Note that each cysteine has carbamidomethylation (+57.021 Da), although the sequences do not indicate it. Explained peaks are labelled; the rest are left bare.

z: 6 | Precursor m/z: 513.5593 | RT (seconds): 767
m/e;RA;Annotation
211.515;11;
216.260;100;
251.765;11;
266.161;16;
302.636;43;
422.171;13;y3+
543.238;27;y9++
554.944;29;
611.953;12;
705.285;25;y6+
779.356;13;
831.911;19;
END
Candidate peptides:
- CQTGCHKPGVGHGTEPCKHDKPADCDK (60%)
- something else (40%)
Precursor neutral mass: 3075.312 Da

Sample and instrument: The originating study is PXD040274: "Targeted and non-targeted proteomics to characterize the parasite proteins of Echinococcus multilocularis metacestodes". Taxon: Echinococcus multilocularis. Sample details: material: metacestode vesicle tissue; method: nanoLC C18, Q Exactive, data-dependent label-free. The proteins underwent trypsin digestion. Fragmentation was done with HCD.